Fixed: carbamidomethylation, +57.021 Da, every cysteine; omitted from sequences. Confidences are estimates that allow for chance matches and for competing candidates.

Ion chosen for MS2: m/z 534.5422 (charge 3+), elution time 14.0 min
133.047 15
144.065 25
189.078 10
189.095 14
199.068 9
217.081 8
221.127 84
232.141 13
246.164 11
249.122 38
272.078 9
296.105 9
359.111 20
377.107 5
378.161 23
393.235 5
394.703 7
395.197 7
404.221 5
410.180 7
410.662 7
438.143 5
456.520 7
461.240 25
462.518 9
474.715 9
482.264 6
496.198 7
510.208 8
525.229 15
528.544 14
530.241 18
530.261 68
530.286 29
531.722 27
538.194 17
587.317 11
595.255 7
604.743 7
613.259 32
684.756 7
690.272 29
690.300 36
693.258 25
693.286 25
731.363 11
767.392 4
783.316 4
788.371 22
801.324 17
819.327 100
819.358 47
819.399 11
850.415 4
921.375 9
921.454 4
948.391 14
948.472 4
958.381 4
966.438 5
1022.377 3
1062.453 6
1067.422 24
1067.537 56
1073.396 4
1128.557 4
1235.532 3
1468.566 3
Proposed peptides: {"DTCYNCGGSGHFAR": 0.99}
Mods: only the fixed ones
Theoretical neutral mass: 1600.6147 Da
Taxon: Opisthorchis viverrini
Precursor neutral mass: 1600.605 Da
Order not fixed by the main ion series: G8-S9, A13-R14
What each peak is: 246.164: y2+, 393.235: y3+, 530.286: y4+, 587.317: y5+, 731.363: y7+, 788.371: y8+, 394.703: y8++, 948.391: y9+, 474.715: y9++, 1062.453: y10+, 531.722: y10++, 613.259: y11++, 693.286: y12++, 462.518: y12+++, 496.198: y13+++, 217.081: b2+, 377.107: b3+, 604.743: y11-NH3++, 684.756: y12-NH3++, 1468.566: y13-H2O+, 199.068: b2-H2O+, 359.111: b3-H2O+, 528.544: parent-H2O+++, 801.324: parent++, 438.143: int(CYN), 133.047: immonium C(cam), 395.197: y8++ isotope

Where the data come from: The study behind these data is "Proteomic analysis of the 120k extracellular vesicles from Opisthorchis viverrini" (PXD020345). The material is from Opisthorchis viverrini. The study characterises the proteome of purified 120k extracellular vesicles secreted by adult Opisthorchis viverrini liver flukes. The vesicles were split by sequential extraction into surface peptides released by trypsin shaving, intravesicular cargo proteins and membrane proteins. Cargo and membrane proteins were each run on a gel and cut into five slices. Conditions of this sample: material: 120k extracellular vesicles from adult worm excretory/secretory products; medium: RPMI 1640 with 1% glucose; extract: intravesicular cargo proteins (sonication release); fraction: gel slice 5. Enzyme used for proteolysis: trypsin. Mass spectrometer: TripleTOF 6600.